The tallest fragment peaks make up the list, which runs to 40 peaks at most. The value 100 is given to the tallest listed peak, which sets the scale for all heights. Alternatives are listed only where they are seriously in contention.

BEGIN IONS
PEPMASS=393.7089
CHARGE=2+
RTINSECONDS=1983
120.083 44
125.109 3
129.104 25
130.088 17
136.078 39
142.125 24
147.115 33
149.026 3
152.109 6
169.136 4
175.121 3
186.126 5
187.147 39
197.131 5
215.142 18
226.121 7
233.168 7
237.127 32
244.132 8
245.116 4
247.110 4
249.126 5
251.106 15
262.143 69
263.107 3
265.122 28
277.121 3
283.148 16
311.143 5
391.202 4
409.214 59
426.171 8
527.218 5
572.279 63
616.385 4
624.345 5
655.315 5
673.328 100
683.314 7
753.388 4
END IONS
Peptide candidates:
  ITYFDK (prob. 95%)
Modifications: none
Cleavages seen: 5 of 5
Precursor neutral mass: 785.403 Da
Peak annotations:
147.115 → y_1
262.143 → y_2
409.214 → y_3
572.279 → y_4
673.328 → y_5
215.142 → b_2
129.104 → y_1-H2O
130.088 → y_1-NH3
244.132 → y_2-H2O
245.116 → y_2-NH3
391.202 → y_3-H2O
655.315 → y_5-H2O
197.131 → b_2-H2O
187.147 → a_2
237.127 → internal TY-CO
247.110 → internal TY-H2O
263.107 → internal FD
265.122 → internal TY
283.148 → internal YF-CO
311.143 → internal YF
426.171 → internal YFD
527.218 → internal TYFD
120.083 → Imm-F
136.078 → Imm-Y

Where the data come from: The analysed material came from Homo sapiens. The protein sample was treated with trypsin for digestion. The technique used to fragment the peptides was HCD.